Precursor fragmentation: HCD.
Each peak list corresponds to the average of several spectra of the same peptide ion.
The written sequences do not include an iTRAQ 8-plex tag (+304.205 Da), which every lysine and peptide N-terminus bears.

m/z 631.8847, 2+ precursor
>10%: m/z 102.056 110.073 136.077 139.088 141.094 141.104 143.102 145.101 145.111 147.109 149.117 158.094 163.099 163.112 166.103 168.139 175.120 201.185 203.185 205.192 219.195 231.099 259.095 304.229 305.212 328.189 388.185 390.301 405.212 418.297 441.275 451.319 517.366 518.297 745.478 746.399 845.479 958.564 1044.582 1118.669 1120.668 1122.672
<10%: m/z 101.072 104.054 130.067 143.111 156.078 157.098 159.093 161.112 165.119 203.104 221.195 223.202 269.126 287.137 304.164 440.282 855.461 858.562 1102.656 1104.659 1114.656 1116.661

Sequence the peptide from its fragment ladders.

Neutral precursor mass: 1261.755 Da, from m/z 631.8847 at charge 2+.

With water plus a proton (19.018) as the starting point, the y ladder from the C-terminus reads:
y1 175.120: +156.102 = R
y2 304.164: +129.044 = E
y3 405.212: +101.048 = T
y4 518.297: +113.085 = L/I
y6 746.399: +228.102 = a gap that could be D + L/I, or E + V, or M + P, or N + N
y7 845.479: +99.080 = V
Remaining mass between the last y ion and MH+: 417.28 = L/I with the terminal +304.21

The b series goes from the N-terminus, and its starting value is a proton (1.007):
b1 418.297: +417.290 = L/I with the terminal +304.21
b2 517.366: +99.069 = V
b4 745.478: +228.112 = a gap that could be D + L/I, or E + V, or M + P
b5 858.562: +113.084 = L/I
From the last b ion to the whole peptide (MH+, less water): 386.19 = a gap, left open

Reading, N- to C-terminus: LV<228.112>LTER (unresolved stretches are given as masses). L = Leu or Ile.

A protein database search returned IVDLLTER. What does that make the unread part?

The gap of 228.112 is DL, calculated 228.111.
Total: 1261.755 Da calculated, 1261.755 Da from the precursor.

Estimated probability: 99%
Peak annotations: 175.120 y1, 304.164 y2, 405.212 y3, 518.297 y4, 746.399 y6, 845.479 y7, 418.297 b1, 517.366 b2, 745.478 b4, 858.562 b5, 158.094 y1-NH3, 287.137 y2-NH3, 388.185 y3-NH3, 390.301 a1, 328.189 VDL internal, 441.275 VDLL internal, 102.056 imm(E), 305.212 cleaved tag